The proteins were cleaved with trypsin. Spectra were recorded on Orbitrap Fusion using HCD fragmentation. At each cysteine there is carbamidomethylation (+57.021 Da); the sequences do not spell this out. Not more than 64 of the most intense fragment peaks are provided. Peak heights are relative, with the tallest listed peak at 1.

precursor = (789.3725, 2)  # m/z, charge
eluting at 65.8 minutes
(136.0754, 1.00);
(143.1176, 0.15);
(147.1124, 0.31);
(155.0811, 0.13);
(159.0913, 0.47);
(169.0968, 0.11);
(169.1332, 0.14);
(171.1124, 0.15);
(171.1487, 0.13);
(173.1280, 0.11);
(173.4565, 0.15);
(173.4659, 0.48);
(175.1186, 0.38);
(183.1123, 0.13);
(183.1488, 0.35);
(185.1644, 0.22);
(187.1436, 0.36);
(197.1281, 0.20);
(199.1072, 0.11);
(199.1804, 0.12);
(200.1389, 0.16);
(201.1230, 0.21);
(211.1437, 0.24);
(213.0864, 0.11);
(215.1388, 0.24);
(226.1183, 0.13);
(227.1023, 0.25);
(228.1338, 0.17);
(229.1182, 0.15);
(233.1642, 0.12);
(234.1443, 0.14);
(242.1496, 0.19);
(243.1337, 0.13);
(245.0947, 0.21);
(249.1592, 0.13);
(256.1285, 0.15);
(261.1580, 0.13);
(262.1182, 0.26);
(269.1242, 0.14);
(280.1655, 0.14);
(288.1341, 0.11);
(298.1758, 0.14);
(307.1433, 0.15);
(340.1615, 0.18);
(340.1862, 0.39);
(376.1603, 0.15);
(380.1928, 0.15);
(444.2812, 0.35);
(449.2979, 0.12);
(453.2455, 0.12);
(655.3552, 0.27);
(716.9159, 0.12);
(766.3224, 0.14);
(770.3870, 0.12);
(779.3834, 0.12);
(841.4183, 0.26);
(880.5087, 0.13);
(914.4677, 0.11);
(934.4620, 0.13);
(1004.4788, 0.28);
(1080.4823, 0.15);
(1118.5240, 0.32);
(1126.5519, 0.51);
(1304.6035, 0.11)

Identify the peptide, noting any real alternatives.
ATTWNYADIGYFR (very strong)

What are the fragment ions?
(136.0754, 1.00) imm(Y);
(143.1176, 0.15) unassigned;
(147.1124, 0.31) unassigned;
(155.0811, 0.13) b2-H2O;
(159.0913, 0.47) imm(W);
(169.0968, 0.11) unassigned;
(169.1332, 0.14) unassigned;
(171.1124, 0.15) unassigned;
(171.1487, 0.13) unassigned;
(173.1280, 0.11) unassigned;
(173.4565, 0.15) unassigned;
(173.4659, 0.48) unassigned;
(175.1186, 0.38) y1;
(183.1123, 0.13) unassigned;
(183.1488, 0.35) unassigned;
(185.1644, 0.22) unassigned;
(187.1436, 0.36) unassigned;
(197.1281, 0.20) unassigned;
(199.1072, 0.11) unassigned;
(199.1804, 0.12) unassigned;
(200.1389, 0.16) unassigned;
(201.1230, 0.21) unassigned;
(211.1437, 0.24) unassigned;
(213.0864, 0.11) unassigned;
(215.1388, 0.24) unassigned;
(226.1183, 0.13) unassigned;
(227.1023, 0.25) unassigned;
(228.1338, 0.17) unassigned;
(229.1182, 0.15) unassigned;
(233.1642, 0.12) unassigned;
(234.1443, 0.14) unassigned;
(242.1496, 0.19) unassigned;
(243.1337, 0.13) unassigned;
(245.0947, 0.21) unassigned;
(249.1592, 0.13) unassigned;
(256.1285, 0.15) b3-H2O;
(261.1580, 0.13) unassigned;
(262.1182, 0.26) unassigned;
(269.1242, 0.14) unassigned;
(280.1655, 0.14) unassigned;
(288.1341, 0.11) unassigned;
(298.1758, 0.14) unassigned;
(307.1433, 0.15) unassigned;
(340.1615, 0.18) unassigned;
(340.1862, 0.39) unassigned;
(376.1603, 0.15) unassigned;
(380.1928, 0.15) unassigned;
(444.2812, 0.35) unassigned;
(449.2979, 0.12) unassigned;
(453.2455, 0.12) unassigned;
(655.3552, 0.27) y5;
(716.9159, 0.12) unassigned;
(766.3224, 0.14) unassigned;
(770.3870, 0.12) y6;
(779.3834, 0.12) unassigned;
(841.4183, 0.26) y7;
(880.5087, 0.13) unassigned;
(914.4677, 0.11) unassigned;
(934.4620, 0.13) unassigned;
(1004.4788, 0.28) y8;
(1080.4823, 0.15) unassigned;
(1118.5240, 0.32) y9;
(1126.5519, 0.51) unassigned;
(1304.6035, 0.11) y10

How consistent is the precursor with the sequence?
The calculated value is m/z 789.3728, and the resulting error is -0.4 ppm.